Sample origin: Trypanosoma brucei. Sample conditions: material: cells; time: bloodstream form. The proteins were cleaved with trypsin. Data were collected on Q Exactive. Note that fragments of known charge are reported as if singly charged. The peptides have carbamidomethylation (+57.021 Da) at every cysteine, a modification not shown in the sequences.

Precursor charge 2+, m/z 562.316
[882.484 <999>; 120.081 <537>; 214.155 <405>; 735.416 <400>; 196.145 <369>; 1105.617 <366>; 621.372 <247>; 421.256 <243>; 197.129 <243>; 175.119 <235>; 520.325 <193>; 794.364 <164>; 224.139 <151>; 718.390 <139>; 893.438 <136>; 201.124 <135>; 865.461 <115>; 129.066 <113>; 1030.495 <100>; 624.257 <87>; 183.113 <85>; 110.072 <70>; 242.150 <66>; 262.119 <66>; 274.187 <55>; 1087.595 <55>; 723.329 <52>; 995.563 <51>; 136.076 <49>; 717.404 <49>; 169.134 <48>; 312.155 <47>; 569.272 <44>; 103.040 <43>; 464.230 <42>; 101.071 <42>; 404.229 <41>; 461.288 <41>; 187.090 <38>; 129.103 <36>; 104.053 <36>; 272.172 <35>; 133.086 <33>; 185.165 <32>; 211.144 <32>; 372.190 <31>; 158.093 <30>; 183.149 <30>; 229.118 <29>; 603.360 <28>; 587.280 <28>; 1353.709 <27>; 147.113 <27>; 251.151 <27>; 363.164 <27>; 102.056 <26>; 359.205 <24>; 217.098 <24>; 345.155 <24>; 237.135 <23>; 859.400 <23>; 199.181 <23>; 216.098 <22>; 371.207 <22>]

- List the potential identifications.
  {"QIFNTVFVR": "99%"}

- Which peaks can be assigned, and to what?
  a_1+	101.07
F immonium	120.08
y_1-NH3+	158.09
y_1+	175.12
TV-H2O internal	183.11
TV internal	201.12
a_2+	214.16
NT internal	216.10
b_2-H2O+	224.14
b_2+	242.15
FN internal	262.12
y_2+	274.19
FNT-H2O internal	345.16
y_6-H2O++	359.21
FNT internal	363.16
b_3-H2O+	371.21
b_3-NH3+	372.19
y_3-NH3+	404.23
y_3+	421.26
y_4+	520.33
b_5-NH3+	587.28
y_5-H2O+	603.36
y_5+	621.37
y_6-H2O+	717.40
y_6-NH3+	718.39
y_6+	735.42
y_7-NH3+	865.46
y_7+	882.48
y_8+	995.56

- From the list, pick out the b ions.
  b2.

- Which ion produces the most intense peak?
  At m/z 882.484: y_7+, corresponding to the last 7 residues (FNTVFVR), charge 1+.

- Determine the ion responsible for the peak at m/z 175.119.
  m/z 175.119 corresponds to y_1+, i.e. the last residue (R), charge 1+.